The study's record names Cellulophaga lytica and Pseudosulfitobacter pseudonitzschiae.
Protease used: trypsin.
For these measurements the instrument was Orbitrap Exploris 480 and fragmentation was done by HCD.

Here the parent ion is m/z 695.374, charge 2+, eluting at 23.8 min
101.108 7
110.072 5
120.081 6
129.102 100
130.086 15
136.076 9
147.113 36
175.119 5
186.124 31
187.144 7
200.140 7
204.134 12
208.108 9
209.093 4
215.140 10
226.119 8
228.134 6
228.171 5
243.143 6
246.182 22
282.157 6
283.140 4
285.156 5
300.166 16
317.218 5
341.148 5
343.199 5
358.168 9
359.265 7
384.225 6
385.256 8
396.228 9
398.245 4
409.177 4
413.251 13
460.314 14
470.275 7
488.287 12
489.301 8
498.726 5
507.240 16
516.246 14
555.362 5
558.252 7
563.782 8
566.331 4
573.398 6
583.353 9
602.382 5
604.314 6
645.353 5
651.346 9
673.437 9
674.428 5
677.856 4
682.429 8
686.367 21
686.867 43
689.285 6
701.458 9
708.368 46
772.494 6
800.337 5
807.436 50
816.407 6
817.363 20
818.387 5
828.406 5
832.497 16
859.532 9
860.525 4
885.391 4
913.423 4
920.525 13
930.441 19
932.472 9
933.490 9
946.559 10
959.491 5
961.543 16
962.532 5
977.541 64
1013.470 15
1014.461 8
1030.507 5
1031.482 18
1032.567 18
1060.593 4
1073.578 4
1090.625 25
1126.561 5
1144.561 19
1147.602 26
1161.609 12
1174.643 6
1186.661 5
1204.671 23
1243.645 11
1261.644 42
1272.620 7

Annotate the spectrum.
y1+ at 147.113, y2+ at 246.182, y3+ at 359.265, y4+ at 460.314, y5+ at 573.398, y6+ at 701.458, y7+ at 832.497, y8+ at 961.543, y9+ at 1032.567, y10+ at 1147.602, y11+ at 1261.644, b2+ at 243.143, b3+ at 358.168, b5+ at 558.252, b6+ at 689.285, b7+ at 817.363, b7++ at 409.177, b8+ at 930.441, b9+ at 1031.482, b9++ at 516.246, b10+ at 1144.561, b11+ at 1243.645, y1-H2O+ at 129.102, y1-NH3+ at 130.086, y2-H2O+ at 228.171, b2-NH3+ at 226.119, b3-NH3+ at 341.148, b7-NH3+ at 800.337, b8-NH3+ at 913.423, b9-H2O+ at 1013.470, b9-NH3+ at 1014.461, b9-H2O++ at 507.240, b10-H2O+ at 1126.561, b10-H2O++ at 563.782, a1+ at 101.108, precursor-H2O++ at 686.367, precursor-NH3++ at 686.867, int(QIT) at 343.199

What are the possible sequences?
1) KNDAEMQITLVK [0.99]
Likely also present: ITNNSSVAISAAIK, charge 2, m/z 694.89; its peaks: b2+ at 215.140, y5+ at 489.301, y8+ at 772.494, y10+ at 946.559, y11+ at 1060.593, y12+ at 1174.643